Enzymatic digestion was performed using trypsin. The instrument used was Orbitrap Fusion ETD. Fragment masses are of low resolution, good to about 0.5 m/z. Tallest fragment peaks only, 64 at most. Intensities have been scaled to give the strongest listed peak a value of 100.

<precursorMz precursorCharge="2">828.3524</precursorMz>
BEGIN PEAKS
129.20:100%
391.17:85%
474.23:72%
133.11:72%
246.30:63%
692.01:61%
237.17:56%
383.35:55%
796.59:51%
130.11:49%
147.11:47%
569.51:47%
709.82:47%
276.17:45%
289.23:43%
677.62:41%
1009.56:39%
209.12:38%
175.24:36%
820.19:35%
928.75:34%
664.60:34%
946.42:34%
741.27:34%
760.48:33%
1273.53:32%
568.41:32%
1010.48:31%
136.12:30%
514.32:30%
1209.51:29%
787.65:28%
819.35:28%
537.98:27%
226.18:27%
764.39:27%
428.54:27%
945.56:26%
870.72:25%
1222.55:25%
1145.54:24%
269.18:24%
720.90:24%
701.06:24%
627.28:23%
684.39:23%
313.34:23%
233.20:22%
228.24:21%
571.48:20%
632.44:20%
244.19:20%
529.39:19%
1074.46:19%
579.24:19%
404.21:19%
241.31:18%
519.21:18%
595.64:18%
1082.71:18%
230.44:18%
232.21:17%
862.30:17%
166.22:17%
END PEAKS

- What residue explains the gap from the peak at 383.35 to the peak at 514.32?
  Difference 130.97, in line with methionine (M) (residue mass 131.04).

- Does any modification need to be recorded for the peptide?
  Yes. Modification list: carbamidomethylation on C3 and oxidation on M9.

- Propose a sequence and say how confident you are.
  GAC[+57.0215]DDKGQM[+15.9949]YMHVK (98%)

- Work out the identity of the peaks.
  - 129.20: b2
- 136.12: immonium Y
- 147.11: y1
- 228.24: y2-H2O
- 246.30: y2
- 289.23: b3
- 383.35: y3
- 404.21: b4
- 514.32: y4
- 519.21: b5
- 569.51: y9^2
- 677.62: y5
- 684.39: y11^2
- 764.39: y12^2
- 819.35: prec-H2O^2
- 1009.56: y8
- 1010.48: y8 iso1
- 1273.53: b11

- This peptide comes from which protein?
  Dipeptidase (EJB19_14895, A0AA94F092, Flavobacterium columnare), residues 122 to 135 (other genes whose proteins hold it: 4).